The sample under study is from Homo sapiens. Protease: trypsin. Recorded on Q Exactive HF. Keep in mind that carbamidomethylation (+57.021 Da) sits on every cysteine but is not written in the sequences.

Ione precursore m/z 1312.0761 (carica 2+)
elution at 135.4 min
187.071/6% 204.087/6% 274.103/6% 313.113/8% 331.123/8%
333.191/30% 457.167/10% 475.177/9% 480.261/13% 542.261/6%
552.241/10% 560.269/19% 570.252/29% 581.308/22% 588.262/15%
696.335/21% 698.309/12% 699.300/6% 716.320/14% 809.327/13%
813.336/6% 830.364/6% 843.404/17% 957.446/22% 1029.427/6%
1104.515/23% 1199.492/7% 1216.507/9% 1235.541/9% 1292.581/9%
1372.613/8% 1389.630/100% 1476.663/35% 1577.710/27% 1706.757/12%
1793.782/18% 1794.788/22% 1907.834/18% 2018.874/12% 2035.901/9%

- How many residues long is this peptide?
  Peptide length = 24 residues.

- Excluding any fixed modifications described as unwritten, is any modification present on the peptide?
  None.

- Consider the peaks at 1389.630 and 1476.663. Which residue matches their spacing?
  A difference of 87.033 is observed; it matches serine (S), residue mass 87.032.

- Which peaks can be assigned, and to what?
    333.191 y2 +WK
  480.261 y3 +F
  581.308 y4 +T
  696.335 y5 +D
  843.404 y6 +F
  957.446 y7 +N
  1104.515 y8 +F
  1292.581 y10 +GM
  1389.630 y11 +P
  1476.663 y12 +S
  1577.710 y13 +T
  1706.757 y14 +E
  1793.782 y15 +S
  1907.834 y16 +N
  2035.901 y17 +Q
  331.123 b4
  475.177 b6 +SG
  588.262 b7 +I
  716.320 b8 +Q
  830.364 b9 +N
  1372.613 y11-NH3
  2018.874 y17-NH3
  313.113 b4-H2O
  457.167 b6-H2O
  570.252 b7-H2O
  698.309 b8-H2O
  699.300 b8-NH3
  813.336 b9-NH3
  1216.507 b13-H2O
  560.269 a7
  187.071 int. GE
  274.103 int. SGE
  1794.788 y15 isotope

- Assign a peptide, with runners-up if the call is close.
  GSGESGIQNSETSPGMFNFDTFWK (firm)

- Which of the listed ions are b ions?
  b4, b6, b7, b8 and b9.

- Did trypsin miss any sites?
  None present.

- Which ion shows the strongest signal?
  Peak m/z 1389.630 -> y11: the last 11 residues (PGMFNFDTFWK), charge 1+.